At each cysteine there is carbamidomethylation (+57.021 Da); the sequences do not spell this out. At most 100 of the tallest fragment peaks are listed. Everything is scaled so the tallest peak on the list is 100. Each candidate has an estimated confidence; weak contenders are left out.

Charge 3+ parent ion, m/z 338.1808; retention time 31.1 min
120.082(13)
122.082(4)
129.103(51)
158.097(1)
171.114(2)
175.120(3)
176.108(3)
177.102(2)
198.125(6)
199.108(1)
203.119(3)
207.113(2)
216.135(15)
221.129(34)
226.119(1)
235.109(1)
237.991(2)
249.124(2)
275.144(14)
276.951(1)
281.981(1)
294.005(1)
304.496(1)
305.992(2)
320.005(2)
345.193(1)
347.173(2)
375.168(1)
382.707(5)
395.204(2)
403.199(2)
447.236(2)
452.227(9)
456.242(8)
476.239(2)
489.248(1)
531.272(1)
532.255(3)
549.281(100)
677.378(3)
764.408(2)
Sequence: TFSKPGGYR (confidence 99%)
Mods: none
Molecular formula: C46H69N13O13
Monoisotopic mass: 1011.5138 Da
Precursor mass error: +6.7 ppm
Bonds covered: 7 of 8
Protein: Guanylate-binding protein 2 (GBP2, P32456)
Residues: 424-432
Species: Homo sapiens
Identified fragments:
120.082 → Imm-F
175.120 → y1
198.125 → int SK-H2O
207.113 → int FS-CO
216.135 → int SK
221.129 → a2
235.109 → int FS
249.124 → b2
275.144 → y5++
304.496 → y8+++
375.168 → int PGGY
382.707 → y7++
395.204 → y3
447.236 → y8-H2O++
452.227 → y4
456.242 → y8++
532.255 → y5-NH3
549.281 → y5
677.378 → y6
764.408 → y7

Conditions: Biological source: Homo sapiens. Fragmentation method: HCD.